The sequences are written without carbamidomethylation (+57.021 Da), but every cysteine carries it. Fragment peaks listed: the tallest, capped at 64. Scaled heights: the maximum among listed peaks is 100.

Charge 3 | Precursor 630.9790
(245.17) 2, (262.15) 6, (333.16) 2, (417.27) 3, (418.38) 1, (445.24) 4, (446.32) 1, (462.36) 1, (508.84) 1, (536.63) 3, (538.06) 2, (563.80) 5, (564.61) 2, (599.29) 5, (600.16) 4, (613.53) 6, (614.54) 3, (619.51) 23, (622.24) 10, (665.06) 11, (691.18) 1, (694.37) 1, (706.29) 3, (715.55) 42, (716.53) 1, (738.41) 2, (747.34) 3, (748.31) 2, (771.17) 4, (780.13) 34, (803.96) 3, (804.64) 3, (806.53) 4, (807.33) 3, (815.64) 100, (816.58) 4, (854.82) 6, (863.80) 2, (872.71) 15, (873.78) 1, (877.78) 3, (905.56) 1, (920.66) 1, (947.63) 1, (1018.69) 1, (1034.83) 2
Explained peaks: 262.15 [b2] | 445.24 [b4-NH3] | 446.32 [b4-NH3 M+1] | 563.80 [y10++] | 599.29 [y11++] | 619.51 [y6] | 665.06 [y12++] | 715.55 [y13++] | 747.34 [b7-H2O] | 748.31 [b7-H2O M+1] | 780.13 [y14++] | 806.53 [y15-H2O++] | 815.64 [y15++] | 872.71 [y16++]
Best candidate: FNAETMAYQTDK[+8.0142]GTGIK[+8.0142] (0.99)
Modifications: a heavy SILAC label on K12 and a heavy SILAC label on K17
Elemental formula: C69[13C]12H127N17[15N]4O28S
Calculated mass: 1889.9164 Da
Share of listed intensity explained: 75%
Bonds covered: 8 of 16
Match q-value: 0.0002
Protein's organism: Staphylococcus aureus
Order not shown by the fragments: Y8-D11, K12-K17

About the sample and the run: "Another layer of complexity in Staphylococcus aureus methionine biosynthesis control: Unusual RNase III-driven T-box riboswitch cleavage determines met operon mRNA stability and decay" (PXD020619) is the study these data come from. Taxon: Staphylococcus aureus subsp. aureus str. Newman. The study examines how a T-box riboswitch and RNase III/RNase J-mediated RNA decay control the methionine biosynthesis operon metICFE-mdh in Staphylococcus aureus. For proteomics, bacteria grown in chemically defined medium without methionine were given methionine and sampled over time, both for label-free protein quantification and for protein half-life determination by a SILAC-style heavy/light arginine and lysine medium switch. The sample: strain: Newman; material: cells; medium: chemically defined medium without methionine; treatment: methionine addition after methionine deprivation; dose: 10 mM methionine. Protease used: trypsin. MS2 resolution: low (0.5 m/z tolerance).